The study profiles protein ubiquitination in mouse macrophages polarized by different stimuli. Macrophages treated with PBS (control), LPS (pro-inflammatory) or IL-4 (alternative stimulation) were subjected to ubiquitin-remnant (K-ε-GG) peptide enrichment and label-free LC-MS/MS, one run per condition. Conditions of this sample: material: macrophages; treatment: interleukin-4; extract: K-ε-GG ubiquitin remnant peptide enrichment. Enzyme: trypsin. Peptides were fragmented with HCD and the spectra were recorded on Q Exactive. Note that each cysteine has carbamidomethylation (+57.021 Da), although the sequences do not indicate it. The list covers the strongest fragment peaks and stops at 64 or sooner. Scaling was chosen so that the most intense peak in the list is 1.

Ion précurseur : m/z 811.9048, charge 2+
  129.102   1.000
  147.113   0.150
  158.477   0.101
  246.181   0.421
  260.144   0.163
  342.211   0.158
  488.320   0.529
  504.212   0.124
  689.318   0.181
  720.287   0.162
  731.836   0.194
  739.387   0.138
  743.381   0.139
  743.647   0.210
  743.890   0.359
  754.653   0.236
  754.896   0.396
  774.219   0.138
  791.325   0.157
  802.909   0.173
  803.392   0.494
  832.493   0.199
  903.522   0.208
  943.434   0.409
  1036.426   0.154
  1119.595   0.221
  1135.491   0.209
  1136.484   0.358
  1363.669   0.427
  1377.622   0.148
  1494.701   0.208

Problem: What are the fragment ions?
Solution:
y(1) +K	147.113
y(2) +V	246.181
y(3) +K[GG]	488.320
y(7)	832.493
y(8) +A	903.522
y(10) +TD	1119.595
y(12) +DE	1363.669
y(13) +M	1494.701
b(2) +KM	260.144
b(4) +DE	504.212
b(6) +TD	720.287
b(7) +A	791.325
b(10) +SSA	1036.426
b(11) +V	1135.491
b(12) +K[GG]	1377.622
b(12)^2+	689.318
y(1)-18	129.102
p-18^2+	802.909
p-17^2+	803.392
int. VK[GG]	342.211

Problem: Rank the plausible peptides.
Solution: KMDETDASSAVK[GG]VK
Est. probability: 99%

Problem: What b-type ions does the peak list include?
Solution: b2, b4, b6, b7, b10, b11 and b12.

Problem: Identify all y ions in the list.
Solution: y1, y2, y3, y7, y8, y10, y12 and y13.